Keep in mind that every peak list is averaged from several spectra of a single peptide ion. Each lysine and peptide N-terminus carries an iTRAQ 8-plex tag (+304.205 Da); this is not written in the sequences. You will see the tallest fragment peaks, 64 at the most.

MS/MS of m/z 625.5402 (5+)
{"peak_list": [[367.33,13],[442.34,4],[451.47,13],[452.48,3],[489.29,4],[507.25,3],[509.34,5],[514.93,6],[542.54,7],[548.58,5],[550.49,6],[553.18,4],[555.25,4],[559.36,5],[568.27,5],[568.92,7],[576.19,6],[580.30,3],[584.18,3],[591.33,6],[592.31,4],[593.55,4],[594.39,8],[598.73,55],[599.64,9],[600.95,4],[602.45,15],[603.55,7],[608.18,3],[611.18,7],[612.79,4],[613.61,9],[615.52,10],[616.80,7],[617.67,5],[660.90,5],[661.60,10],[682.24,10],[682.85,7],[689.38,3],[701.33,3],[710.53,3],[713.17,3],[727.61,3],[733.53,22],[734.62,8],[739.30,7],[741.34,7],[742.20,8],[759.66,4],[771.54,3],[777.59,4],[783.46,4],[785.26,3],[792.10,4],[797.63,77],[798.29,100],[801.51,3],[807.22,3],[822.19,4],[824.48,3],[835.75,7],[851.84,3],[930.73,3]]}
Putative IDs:
- TTILPAEDEM[Oxidation]PEIMDSFKK	0.98
Modifications: oxidation on M10; Formula: C117[13C]21H227N30[15N]3O43S2; Theoretical neutral mass: 3122.6648 Da; Intensity explained: 27%; Protein: Glutamate--glyoxylate aminotransferase 1 (GGAT1, Q9LR30); Protein positions: 445-463; Stretches of unproven order: T1-T2, P5-K19
Matched peaks:
797.63 y15 3+
507.25 b2
733.53 b4
367.33 b4 2+
602.45 b3-H2O
451.47 y1 or b6 2+
603.55 b3-H2O M+1
734.62 b4 M+1

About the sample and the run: The sample was obtained from Arabidopsis thaliana. Frag. method: CID. Fragment masses are of low resolution, good to about 0.5 m/z.